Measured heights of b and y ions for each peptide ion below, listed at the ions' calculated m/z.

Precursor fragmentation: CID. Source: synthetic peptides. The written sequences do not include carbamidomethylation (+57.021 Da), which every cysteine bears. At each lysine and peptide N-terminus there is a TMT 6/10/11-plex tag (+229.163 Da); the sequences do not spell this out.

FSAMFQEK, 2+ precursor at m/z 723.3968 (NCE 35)
```text
376.276; 74 "y1+"
377.239; 53 "b1+"
456.247; 1 "y5++"
464.271; 34 "b2+"
491.765; 10 "y6++"
505.318; 51 "y2+"
535.308; 53 "b3+"
633.377; 55 "y3+"
666.348; 66 "b4+"
780.445; 71 "y4+"
813.417; 37 "b5+"
911.486; 59 "y5+"
941.475; 40 "b6+"
982.523; 48 "y6+"
1069.555; 100 "y7+"
1070.518; 83 "b7+"
```

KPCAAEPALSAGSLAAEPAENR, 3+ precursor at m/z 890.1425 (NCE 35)
```text
289.162; 5 "y2+"
294.218; 1 "b1++"
358.172; 3 "y6++"
393.691; 1 "y7++"
418.204; 3 "y3+"
422.759; 3 "b3++"
429.209; 6 "y8++"
458.278; 3 "b4++"
485.751; 3 "y9++"
489.242; 4 "y4+"
493.797; 9 "b5++"
529.267; 3 "y10++"
557.778; 1 "y11++"
586.294; 80 "y5+"
587.428; 43 "b1+"
593.297; 4 "y12++"
606.844; 14 "b7++"
636.813; 6 "y13++"
684.481; 9 "b2+"
693.355; 7 "y14++"
698.905; 47 "b9++"
715.337; 57 "y6+"
728.873; 9 "y15++"
742.421; 29 "b10++"
777.939; 32 "b11++"
786.374; 64 "y7+"
806.450; 39 "b12++"
841.921; 57 "y17++"
844.512; 8 "b3+"
849.966; 41 "b13++"
857.411; 100 "y8+"
877.439; 6 "y18++"
906.508; 4 "b14++"
912.958; 4 "y19++"
915.549; 5 "b4+"
942.027; 79 "b15++"
970.495; 22 "y9+"
977.545; 33 "b16++"
986.586; 11 "b5+"
992.973; 5 "y20++"
1041.500; 9 "y21++"
1042.067; 47 "b17++"
1057.527; 18 "y10+"
1090.593; 14 "b18++"
1114.549; 54 "y11+"
1115.628; 95 "b6+"
1126.111; 5 "b19++"
1185.586; 21 "y12+"
1212.681; 8 "b7+"
1247.654; 7 "b21++"
1272.618; 27 "y13+"
1283.718; 5 "b8+"
1385.702; 6 "y14+"
1396.802; 5 "b9+"
1456.739; 2 "y15+"
1483.834; 2 "b10+"
1553.792; 12 "y16+"
1554.871; 10 "b11+"
1682.834; 1 "y17+"
```

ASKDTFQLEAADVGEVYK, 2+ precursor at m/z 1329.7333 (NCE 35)
```text
539.339; 19 "y2+"
638.407; 19 "y3+"
767.450; 6 "y4+"
824.472; 38 "y5+"
860.524; 62 "b4+"
868.467; 25 "b12++"
918.001; 12 "b13++"
923.540; 100 "y6+"
946.512; 6 "b14++"
957.488; 31 "y15++"
961.572; 12 "b5+"
1011.033; 19 "b15++"
1038.567; 25 "y7+"
1060.567; 6 "b16++"
1108.640; 12 "b6+"
1109.604; 38 "y8+"
1179.633; 12 "y17++"
1180.641; 31 "y9+"
1236.699; 38 "b7+"
1309.684; 12 "y10+"
1349.783; 12 "b8+"
1422.768; 12 "y11+"
1478.826; 38 "b9+"
1549.863; 19 "b10+"
1550.826; 12 "y12+"
1620.900; 19 "b11+"
1735.927; 75 "b12+"
1798.943; 31 "y14+"
1834.995; 12 "b13+"
```

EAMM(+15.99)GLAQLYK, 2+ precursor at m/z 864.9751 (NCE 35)
```text
359.213; 50 "b1+"
376.276; 75 "y1+"
430.250; 25 "b2+"
539.339; 100 "y2+"
561.290; 50 "b3+"
652.423; 50 "y3+"
708.326; 25 "b4+"
780.482; 50 "y4+"
851.519; 75 "y5+"
878.431; 25 "b6+"
949.468; 50 "b7+"
1021.624; 75 "y7+"
1077.527; 25 "b8+"
1190.611; 25 "b9+"
1353.674; 50 "b10+"
```